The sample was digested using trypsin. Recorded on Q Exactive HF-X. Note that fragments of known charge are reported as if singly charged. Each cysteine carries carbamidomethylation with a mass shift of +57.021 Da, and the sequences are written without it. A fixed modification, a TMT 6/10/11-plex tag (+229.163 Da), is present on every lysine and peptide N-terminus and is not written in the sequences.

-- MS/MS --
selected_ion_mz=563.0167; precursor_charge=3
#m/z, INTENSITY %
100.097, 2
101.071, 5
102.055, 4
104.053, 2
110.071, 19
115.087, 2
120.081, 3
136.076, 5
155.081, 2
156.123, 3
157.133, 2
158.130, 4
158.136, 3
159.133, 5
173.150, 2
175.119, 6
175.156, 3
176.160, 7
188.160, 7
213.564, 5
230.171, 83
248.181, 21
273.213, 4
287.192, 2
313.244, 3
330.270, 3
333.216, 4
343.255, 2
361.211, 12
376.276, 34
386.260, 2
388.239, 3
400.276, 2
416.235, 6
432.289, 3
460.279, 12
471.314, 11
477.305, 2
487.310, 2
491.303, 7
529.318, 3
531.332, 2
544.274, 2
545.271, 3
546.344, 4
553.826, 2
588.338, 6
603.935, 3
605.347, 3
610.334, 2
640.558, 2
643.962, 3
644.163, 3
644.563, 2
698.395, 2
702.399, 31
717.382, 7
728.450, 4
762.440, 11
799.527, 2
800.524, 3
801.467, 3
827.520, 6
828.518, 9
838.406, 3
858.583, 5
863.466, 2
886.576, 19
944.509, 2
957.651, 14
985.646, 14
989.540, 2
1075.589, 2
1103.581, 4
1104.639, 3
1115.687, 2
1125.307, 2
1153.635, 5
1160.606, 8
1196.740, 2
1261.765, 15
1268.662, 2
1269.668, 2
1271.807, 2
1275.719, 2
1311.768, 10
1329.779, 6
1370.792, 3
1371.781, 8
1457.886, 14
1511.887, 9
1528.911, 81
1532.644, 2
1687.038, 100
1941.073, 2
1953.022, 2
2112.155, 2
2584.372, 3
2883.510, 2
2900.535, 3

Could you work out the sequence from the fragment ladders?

The neutral mass calculated from the precursor m/z 563.0167 and charge 3+ is 1686.028 Da.

The y ions, taken from the C-terminus, build up from water plus a proton (19.018):
y1 376.276: +357.258 = K(+229.16)
y2 491.303: +115.027 = D
y3 605.347: +114.044 = N
y4 702.399: +97.052 = P
y5 801.467: +99.068 = V
y7 1271.807: +470.340 = tentatively K(+229.16) + L/I, order unknown
The whole peptide (MH+) lies 415.23 above the last y ion, matching tentatively W, or A + D, or E + G, after taking off the terminal +229.16, order unknown

b ladder (N-terminus first), start = proton (1.007):
b1 287.192: +286.185 = G with the terminal +229.16
b2 416.235: +129.043 = E
b3 529.318: +113.083 = L/I
b4 886.576: +357.258 = K(+229.16)
b5 985.646: +99.070 = V
b7 1196.740: +211.094 = tentatively N + P, order unknown
b8 1311.768: +115.028 = D
Final b -> MH+ less water: 357.26 = K(+229.16)

Record: peptide GELKVPNDK, matched; mass 1686.028 Da, calculated. The mass differences alone cannot distinguish L from I.

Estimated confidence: secure, 99%
Peak labels: [(102.055, "imm E"), (230.171, "tag ion"), (287.192, "b1"), (376.276, "y1"), (388.239, "a2"), (416.235, "b2"), (491.303, "y2"), (529.318, "b3"), (605.347, "y3"), (702.399, "y4"), (801.467, "y5"), (858.583, "a4"), (886.576, "b4"), (957.651, "a5"), (985.646, "b5"), (1196.740, "b7"), (1271.807, "y7"), (1311.768, "b8"), (1687.038, "precursor")]